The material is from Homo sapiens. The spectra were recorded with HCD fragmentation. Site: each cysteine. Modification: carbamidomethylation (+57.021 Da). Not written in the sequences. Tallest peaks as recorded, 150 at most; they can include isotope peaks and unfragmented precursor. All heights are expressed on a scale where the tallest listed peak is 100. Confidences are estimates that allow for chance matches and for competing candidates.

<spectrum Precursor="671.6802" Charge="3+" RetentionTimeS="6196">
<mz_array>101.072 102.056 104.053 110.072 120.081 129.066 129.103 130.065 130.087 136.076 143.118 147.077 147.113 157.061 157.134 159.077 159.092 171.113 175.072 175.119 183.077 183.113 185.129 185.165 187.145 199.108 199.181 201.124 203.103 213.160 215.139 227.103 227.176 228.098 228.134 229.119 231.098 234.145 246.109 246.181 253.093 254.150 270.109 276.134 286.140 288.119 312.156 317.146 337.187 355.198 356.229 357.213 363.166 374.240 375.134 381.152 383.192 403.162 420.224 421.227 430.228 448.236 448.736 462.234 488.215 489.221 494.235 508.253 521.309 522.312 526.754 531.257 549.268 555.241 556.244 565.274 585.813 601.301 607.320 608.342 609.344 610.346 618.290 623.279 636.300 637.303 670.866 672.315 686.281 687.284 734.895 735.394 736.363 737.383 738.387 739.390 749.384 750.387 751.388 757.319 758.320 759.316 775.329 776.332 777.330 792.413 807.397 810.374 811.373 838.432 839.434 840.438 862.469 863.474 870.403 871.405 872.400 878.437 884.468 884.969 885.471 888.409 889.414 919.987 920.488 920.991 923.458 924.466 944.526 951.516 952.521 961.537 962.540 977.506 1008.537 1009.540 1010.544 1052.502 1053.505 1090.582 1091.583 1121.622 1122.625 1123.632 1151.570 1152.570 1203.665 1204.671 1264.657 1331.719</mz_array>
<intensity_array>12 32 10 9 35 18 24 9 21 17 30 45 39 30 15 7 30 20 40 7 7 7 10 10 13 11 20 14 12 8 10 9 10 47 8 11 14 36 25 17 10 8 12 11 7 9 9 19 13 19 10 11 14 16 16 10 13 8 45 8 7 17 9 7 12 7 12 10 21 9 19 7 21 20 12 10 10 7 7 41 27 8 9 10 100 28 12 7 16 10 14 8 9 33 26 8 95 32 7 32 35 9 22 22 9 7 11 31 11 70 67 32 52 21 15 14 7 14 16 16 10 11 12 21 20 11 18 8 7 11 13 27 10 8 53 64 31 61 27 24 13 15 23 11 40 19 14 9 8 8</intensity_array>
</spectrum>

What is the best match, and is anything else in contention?
SSAAIDHQIEVLLSEWSK
Chance of being right: 0.99
Close rivals: none

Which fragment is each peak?
147.113 = y1, 234.145 = y2, 420.224 = y3, 549.268 = y4, 636.300 = y5, 749.384 = y6, 862.469 = y7, 961.537 = y8, 1090.582 = y9, 1203.665 = y10, 1331.719 = y11, 734.895 = y12^2+, 792.413 = y13^2+, 884.468 = y15^2+, 919.987 = y16^2+, 175.072 = b2, 246.109 = b3, 317.146 = b4, 430.228 = b5, 810.374 = b8, 923.458 = b9, 462.234 = b9^2+, 1052.502 = b10, 526.754 = b10^2+, 1151.570 = b11, 1264.657 = b12, 129.103 = y1-H2O, 130.087 = y1-NH3, 531.257 = y4-H2O, 618.290 = y5-H2O, 157.061 = b2-H2O, 228.098 = b3-H2O, 147.077 = a2, 157.134 = int(AI-CO), 159.077 = int(SA), 183.113 = int(LS-H2O), 185.129 = int(AI), 185.165 = int(VL-CO), 199.181 = int(LL-CO), 201.124 = int(LS), 213.160 = int(VL), 227.176 = int(LL), 229.119 = int(ID), 253.093 = int(DH), 381.152 = int(DHQ), 403.162 = int(SEW), 494.235 = int(IDHQ), 508.253 = int(HQIE), 101.072 = imm(Q), 102.056 = imm(E), 110.072 = imm(H), 159.092 = imm(W), 421.227 = y3 13C, 637.303 = y5 13C, 735.394 = y12^2+ 13C, 750.387 = y6 13C, 751.388 = y6 13C2, 811.373 = b8 13C, 863.474 = y7 13C, 884.969 = y15^2+ 13C, 885.471 = y15^2+ 13C2, 920.488 = y16^2+ 13C, 920.991 = y16^2+ 13C2, 924.466 = b9 13C, 962.540 = y8 13C, 1053.505 = b10 13C, 1091.583 = y9 13C, 1152.570 = b11 13C, 1204.671 = y10 13C
Looks chimeric with: EGTIGDMAILGITESFQVK (3+), giving 246.181 = y2, 288.119 = b3, 374.240 = y3, 521.309 = y4, 608.342 = y5, 737.383 = y6, 775.329 = b8, 838.432 = y7, 888.409 = b9, 951.516 = y8, 1008.537 = y9, 1121.622 = y10